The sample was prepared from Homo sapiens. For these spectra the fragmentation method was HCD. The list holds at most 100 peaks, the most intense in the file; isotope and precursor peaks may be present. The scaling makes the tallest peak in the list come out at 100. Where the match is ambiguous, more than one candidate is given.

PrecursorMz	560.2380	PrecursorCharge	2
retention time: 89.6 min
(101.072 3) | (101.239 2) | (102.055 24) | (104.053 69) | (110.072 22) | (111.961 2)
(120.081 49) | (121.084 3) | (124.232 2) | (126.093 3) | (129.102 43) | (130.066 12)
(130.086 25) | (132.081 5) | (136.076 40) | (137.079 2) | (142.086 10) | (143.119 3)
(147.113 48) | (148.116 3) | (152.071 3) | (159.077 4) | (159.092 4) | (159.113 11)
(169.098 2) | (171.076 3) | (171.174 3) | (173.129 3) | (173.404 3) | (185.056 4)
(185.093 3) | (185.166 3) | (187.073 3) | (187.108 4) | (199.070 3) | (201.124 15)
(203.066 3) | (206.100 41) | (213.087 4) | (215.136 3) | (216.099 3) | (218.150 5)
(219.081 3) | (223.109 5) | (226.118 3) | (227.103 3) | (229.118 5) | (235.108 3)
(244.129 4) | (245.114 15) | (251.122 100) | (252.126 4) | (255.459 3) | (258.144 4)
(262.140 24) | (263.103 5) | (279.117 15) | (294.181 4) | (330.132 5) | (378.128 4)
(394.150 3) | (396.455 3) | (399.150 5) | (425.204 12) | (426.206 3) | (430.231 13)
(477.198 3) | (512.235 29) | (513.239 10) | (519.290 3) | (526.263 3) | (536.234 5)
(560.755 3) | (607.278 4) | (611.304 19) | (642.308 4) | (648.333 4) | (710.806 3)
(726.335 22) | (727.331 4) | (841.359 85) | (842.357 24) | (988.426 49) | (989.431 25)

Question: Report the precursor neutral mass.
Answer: The neutral mass is 1118.461 Da, from (m/z − 1.00728) × 2.

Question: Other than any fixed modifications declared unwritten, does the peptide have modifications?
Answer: No modifications to list.

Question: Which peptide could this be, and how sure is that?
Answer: MFDDVSYDK
How sure: 0.99

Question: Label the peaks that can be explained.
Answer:
- 104.05: M immonium
- 120.08: F immonium
- 121.08: F immonium iso1
- 129.10: y1-H2O
- 130.09: y1-NH3
- 136.08: Y immonium
- 137.08: Y immonium iso1
- 147.11: y1
- 148.12: y1 iso1
- 159.11: int. VS-CO
- 169.10: int. VS-H2O
- 187.11: int. VS
- 235.11: int. FD-CO
- 244.13: y2-H2O
- 245.11: y2-NH3
- 251.12: a2
- 252.13: a2 iso1
- 262.14: y2
- 263.10: int. FD
- 279.12: b2
- 330.13: int. DDV
- 378.13: int. FDD
- 425.20: y3
- 426.21: y3 iso1
- 477.20: int. FDDV
- 512.24: y4
- 513.24: y4 iso1
- 611.30: y5
- 726.34: y6
- 841.36: y7
- 842.36: y7 iso1
- 988.43: y8
- 989.43: y8 iso1

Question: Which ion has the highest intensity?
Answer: It is a2 at m/z 251.122: the first 2 residues (MF), charge 1+, minus CO.

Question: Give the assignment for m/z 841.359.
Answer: The peak at m/z 841.359 is y7: the last 7 residues (DDVSYDK), charge 1+.

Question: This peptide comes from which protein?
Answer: Endoplasmic reticulum aminopeptidase 1 (ERAP1, Q9NZ08), residues 432 to 440.